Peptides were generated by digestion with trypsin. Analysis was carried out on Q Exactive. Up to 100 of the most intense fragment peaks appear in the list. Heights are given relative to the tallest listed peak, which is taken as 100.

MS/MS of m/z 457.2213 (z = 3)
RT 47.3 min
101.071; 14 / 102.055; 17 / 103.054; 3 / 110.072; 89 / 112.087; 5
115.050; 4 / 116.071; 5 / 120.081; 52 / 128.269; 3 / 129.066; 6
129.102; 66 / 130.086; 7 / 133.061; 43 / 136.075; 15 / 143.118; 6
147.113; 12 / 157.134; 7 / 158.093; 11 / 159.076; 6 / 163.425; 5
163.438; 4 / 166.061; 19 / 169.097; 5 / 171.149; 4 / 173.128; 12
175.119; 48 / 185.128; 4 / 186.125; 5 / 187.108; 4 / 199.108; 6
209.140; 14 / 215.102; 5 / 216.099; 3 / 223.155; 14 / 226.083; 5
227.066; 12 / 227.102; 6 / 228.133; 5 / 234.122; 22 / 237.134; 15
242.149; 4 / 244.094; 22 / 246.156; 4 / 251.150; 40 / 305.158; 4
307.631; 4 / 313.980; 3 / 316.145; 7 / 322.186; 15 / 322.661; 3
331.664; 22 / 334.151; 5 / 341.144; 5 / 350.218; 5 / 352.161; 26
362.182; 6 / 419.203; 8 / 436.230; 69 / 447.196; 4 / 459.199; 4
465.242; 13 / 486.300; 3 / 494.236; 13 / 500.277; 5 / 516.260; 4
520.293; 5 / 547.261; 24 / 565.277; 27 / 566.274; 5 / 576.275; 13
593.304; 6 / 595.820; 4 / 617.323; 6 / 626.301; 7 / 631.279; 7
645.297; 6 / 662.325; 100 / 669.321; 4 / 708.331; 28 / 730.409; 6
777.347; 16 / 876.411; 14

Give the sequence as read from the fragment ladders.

Precursor m/z = 457.2213, charge = 3+, neutral mass = 1368.642 Da.

Take water plus a proton (19.018) as the start and read the y series from the C-terminus:
y1 175.119: +156.101 = R
y2 322.186: +147.067 = F
y3 436.230: +114.044 = N
y4 565.277: +129.047 = E
y5 662.325: +97.048 = P
y6 777.347: +115.022 = D
y7 876.411: +99.064 = V
MH+ exceeds the last y ion by 493.24, corresponding to a stretch that the mass alone does not identify

b ions, from the N-terminus, starting at a proton (1.007):
b2 244.094: +243.087 = a gap that fits D + Q, or E + N, or G + W (order open)
b4 494.236: +250.142 = a gap that fits H + L/I (order open)
b5 593.304: +99.068 = V
b6 708.331: +115.027 = D

So far the sequence reads [243.087][250.142]VDPENFR, with masses in place of the unread parts.

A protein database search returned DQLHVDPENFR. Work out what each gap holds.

The gap of 243.087 is DQ, calculated 243.086.
The gap of 250.142 is LH, calculated 250.143.
Calculated mass 1368.642 Da; observed 1368.642 Da.

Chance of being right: 99%
Matched peaks: immonium Q 101.071, immonium E 102.055, immonium H 110.072, immonium R-NH3 112.087, immonium F 120.081, y1-NH3+ 158.093, y1+ 175.119, int VD-CO 187.108, int PE-CO 199.108, int HV-CO 209.140, int VD 215.102, a2+ 216.099, int LH-CO 223.155, b2-H2O+ 226.083, b2-NH3+ 227.066, int PE 227.102, int HV 237.134, int QL 242.149, b2+ 244.094, int LH 251.150, y2-NH3+ 305.158, y2+ 322.186, y5-H2O++ 322.661, y5++ 331.664, int PEN 341.144, int LHV 350.218, int HVD 352.161, y3-NH3+ 419.203, y3+ 436.230, b8-NH3++ 459.199, int LHVD 465.242, b4+ 494.236, y4-H2O+ 547.261, y4+ 565.277, b5-NH3+ 576.275, b5+ 593.304, y5-NH3+ 645.297, y5+ 662.325, b6+ 708.331, y6+ 777.347, y7+ 876.411